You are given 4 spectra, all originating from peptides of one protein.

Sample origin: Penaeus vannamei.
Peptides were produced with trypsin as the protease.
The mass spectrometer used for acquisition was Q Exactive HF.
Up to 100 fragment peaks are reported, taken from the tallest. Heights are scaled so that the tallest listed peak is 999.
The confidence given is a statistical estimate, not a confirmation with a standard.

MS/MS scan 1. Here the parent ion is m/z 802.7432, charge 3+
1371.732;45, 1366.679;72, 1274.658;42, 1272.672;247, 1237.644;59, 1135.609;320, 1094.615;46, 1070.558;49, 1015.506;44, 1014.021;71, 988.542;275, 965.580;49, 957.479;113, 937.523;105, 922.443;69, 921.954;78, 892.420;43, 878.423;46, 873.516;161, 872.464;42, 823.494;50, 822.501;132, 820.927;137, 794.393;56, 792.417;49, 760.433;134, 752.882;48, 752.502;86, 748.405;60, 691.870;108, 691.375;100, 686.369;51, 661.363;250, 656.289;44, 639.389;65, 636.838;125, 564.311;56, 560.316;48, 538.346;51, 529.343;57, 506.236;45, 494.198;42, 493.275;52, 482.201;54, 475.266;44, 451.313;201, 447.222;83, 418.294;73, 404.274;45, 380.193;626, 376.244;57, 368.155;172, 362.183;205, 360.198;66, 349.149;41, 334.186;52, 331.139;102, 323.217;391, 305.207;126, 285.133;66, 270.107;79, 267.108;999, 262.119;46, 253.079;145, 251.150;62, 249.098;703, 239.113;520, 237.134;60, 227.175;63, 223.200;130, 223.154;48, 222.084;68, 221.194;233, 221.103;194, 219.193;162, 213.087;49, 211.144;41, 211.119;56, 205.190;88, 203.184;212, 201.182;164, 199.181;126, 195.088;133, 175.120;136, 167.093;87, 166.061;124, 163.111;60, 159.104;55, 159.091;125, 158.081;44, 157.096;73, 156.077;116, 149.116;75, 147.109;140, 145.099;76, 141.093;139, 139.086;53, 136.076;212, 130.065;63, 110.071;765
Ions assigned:
| m/z | ion |
|---|---|
| 110.071 | H immonium |
| 175.120 | y1 |
| 199.181 | II-CO internal |
| 213.087 | PD internal |
| 223.154 | HI-CO internal |
| 227.175 | II internal |
| 237.134 | VH internal |
| 239.113 | a2 |
| 249.098 | b2-H2O |
| 251.150 | HI internal |
| 267.108 | b2 |
| 270.107 | DGP internal |
| 285.133 | HF internal |
| 360.198 | y4 |
| 362.183 | b3-H2O |
| 380.193 | b3 |
| 447.222 | y5 |
| 475.266 | b4-H2O |
| 493.275 | b4 |
| 560.316 | y6 |
| 564.311 | b5 |
| 636.838 | y12++ |
| 661.363 | y7 |
| 686.369 | y13++ |
| 760.433 | y8 |
| 792.417 | y15++ |
| 820.927 | y16++ |
| 873.516 | y9 |
| 878.423 | y17++ |
| 921.954 | y18++ |
| 957.479 | y19++ |
| 988.542 | y10 |
| 1014.021 | y20++ |
| 1070.558 | y21++ |
| 1135.609 | y11 |
| 1272.672 | y12 |
| 1371.732 | y13 |
Proposed sequence: EHIIASDGPDVHFDLVTLSAGGR
Assignment confidence: secure, 99%

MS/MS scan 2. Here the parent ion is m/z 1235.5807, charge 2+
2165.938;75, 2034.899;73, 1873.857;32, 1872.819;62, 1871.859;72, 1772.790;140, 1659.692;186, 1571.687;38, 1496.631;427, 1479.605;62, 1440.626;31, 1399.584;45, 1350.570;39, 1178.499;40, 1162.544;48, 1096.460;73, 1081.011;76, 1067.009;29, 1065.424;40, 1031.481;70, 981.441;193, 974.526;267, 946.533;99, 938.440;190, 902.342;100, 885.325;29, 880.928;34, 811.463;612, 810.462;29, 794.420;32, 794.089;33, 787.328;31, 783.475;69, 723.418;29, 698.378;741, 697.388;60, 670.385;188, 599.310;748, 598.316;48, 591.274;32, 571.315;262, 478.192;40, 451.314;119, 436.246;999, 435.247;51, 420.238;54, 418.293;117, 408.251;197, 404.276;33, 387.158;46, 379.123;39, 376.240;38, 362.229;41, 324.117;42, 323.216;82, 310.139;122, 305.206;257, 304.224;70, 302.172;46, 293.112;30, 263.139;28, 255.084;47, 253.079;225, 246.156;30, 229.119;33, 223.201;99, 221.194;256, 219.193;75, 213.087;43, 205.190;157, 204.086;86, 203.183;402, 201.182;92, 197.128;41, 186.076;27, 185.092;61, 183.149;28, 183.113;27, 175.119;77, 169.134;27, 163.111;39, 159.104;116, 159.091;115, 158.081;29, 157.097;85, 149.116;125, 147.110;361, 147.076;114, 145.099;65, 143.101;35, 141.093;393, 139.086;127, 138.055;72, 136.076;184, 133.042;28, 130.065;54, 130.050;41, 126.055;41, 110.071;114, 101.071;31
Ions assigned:
| m/z | ion |
|---|---|
| 101.071 | Q immonium |
| 130.050 | y1-NH3 |
| 136.076 | Y immonium |
| 147.076 | y1 |
| 157.097 | PS-CO internal |
| 159.091 | W immonium |
| 185.092 | PS internal |
| 263.139 | YV internal |
| 293.112 | y2-NH3 |
| 310.139 | y2 |
| 408.251 | a1 |
| 436.246 | b1 |
| 571.315 | a2 |
| 599.310 | b2 |
| 670.385 | a3 |
| 698.378 | b3 |
| 783.475 | a4 |
| 811.463 | b4 |
| 880.928 | b12++ |
| 938.440 | b13++ |
| 946.533 | a5 |
| 974.526 | b5 |
| 981.441 | y7 |
| 1031.481 | b14++ |
| 1081.011 | b15++ |
| 1096.460 | y8 |
| 1162.544 | b16++ |
| 1399.584 | y11 |
| 1479.605 | y12-NH3 |
| 1496.631 | y12 |
| 1659.692 | y13 |
| 1772.790 | y14 |
| 1871.859 | y15 |
| 2034.899 | y16 |
Proposed sequence: [+304.2054]-MYVLYPSSEDRDDWVYQ
Assignment confidence: secure, 99%

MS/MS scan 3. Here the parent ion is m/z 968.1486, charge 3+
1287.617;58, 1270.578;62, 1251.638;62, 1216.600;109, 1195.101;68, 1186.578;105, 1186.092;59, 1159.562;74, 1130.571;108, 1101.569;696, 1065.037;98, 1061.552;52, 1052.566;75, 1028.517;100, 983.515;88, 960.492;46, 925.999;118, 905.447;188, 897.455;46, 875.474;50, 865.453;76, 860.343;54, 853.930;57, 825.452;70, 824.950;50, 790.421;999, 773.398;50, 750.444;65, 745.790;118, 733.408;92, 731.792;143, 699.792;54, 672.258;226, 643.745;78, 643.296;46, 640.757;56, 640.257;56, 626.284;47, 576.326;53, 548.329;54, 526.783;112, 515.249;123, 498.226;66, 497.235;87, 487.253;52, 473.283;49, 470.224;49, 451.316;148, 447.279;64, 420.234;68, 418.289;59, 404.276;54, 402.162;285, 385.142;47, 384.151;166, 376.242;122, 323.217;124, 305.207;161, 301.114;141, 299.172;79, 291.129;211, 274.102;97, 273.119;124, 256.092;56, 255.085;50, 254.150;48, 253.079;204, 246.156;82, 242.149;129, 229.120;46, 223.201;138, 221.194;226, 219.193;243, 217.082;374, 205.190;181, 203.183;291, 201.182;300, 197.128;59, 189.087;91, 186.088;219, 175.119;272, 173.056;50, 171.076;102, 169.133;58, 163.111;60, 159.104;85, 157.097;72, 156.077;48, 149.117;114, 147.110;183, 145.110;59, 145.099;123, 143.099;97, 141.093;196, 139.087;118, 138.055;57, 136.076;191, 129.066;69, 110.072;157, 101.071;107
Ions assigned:
| m/z | ion |
|---|---|
| 101.071 | Q immonium |
| 136.076 | Y immonium |
| 175.119 | y1 |
| 189.087 | a2 |
| 217.082 | b2 |
| 246.156 | y2 |
| 256.092 | b3-H2O |
| 274.102 | b3 |
| 299.172 | GQL internal |
| 301.114 | DGQ internal |
| 384.151 | b4-H2O |
| 402.162 | b4 |
| 473.283 | y4 |
| 487.253 | a5 |
| 497.235 | b5-H2O |
| 515.249 | b5 |
| 773.398 | y7-NH3 |
| 790.421 | y7 |
| 824.950 | y12++ |
| 825.452 | y12++ M+1 |
| 875.474 | y13++ |
| 905.447 | y8 |
| 925.999 | y14++ |
| 983.515 | y15++ |
| 1065.037 | y16++ |
| 1101.569 | y10 |
| 1130.571 | y17++ |
| 1216.600 | y11 |
Proposed sequence: TDGQLQMYDTTK[+304.2054]DPVDGPYNIAR
Assignment confidence: secure, 99%

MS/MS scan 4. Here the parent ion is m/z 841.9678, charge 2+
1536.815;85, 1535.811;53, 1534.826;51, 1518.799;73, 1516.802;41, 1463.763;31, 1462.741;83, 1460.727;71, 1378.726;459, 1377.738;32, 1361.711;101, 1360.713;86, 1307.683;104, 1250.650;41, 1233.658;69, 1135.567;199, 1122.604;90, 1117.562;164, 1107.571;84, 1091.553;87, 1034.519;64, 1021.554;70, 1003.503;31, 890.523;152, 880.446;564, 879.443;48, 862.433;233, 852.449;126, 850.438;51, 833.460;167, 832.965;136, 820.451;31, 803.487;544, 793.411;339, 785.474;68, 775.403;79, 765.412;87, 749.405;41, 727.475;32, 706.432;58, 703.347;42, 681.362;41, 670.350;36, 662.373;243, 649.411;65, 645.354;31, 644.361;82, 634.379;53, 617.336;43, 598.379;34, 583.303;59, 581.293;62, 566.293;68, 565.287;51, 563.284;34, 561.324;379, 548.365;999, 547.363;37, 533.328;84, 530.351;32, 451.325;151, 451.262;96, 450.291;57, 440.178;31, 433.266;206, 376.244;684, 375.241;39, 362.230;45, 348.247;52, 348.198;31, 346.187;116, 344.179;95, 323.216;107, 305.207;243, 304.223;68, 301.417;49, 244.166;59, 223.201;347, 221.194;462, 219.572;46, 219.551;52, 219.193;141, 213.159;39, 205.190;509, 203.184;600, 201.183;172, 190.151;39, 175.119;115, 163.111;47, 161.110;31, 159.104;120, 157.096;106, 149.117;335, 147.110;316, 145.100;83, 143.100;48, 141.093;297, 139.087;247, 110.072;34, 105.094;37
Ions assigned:
| m/z | ion |
|---|---|
| 348.247 | a1 |
| 376.244 | b1 |
| 433.266 | b2 |
| 451.325 | y1 |
| 533.328 | a3 |
| 548.365 | y2 |
| 561.324 | b3 |
| 634.379 | a4 |
| 644.361 | b4-H2O |
| 645.354 | b4-NH3 |
| 649.411 | y3 |
| 662.373 | b4 |
| 706.432 | y4 |
| 765.412 | a5 |
| 775.403 | b5-H2O |
| 785.474 | y5-H2O |
| 793.411 | b5 |
| 803.487 | y5 |
| 832.965 | parent-H2O++ |
| 833.460 | parent-NH3++ |
| 852.449 | a6 |
| 862.433 | b6-H2O |
| 880.446 | b6 |
| 890.523 | y6 |
| 1021.554 | y7 |
| 1034.519 | b8 |
| 1107.571 | a9 |
| 1117.562 | b9-H2O |
| 1122.604 | y8 |
| 1135.567 | b9 |
| 1233.658 | y9-NH3 |
| 1250.650 | y9 |
| 1307.683 | y10 |
Proposed sequence: [+304.2054]-AGQTMSPGTPK[+304.2054]
Assignment confidence: secure, 99%

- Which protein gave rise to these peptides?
  VCBS repeat-containing protein (C7M84_000902, A0A423TV81).

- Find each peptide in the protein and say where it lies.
  TDGQLQMYDTTKDPVDGPYNIAR (89-111), EHIIASDGPDVHFDLVTLSAGGR (168-190), AGQTMSPGTPK (295-305), MYVLYPSSEDRDDWVYQ (338-354).

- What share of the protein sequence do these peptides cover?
  In residues: 74 of 399, or 19%.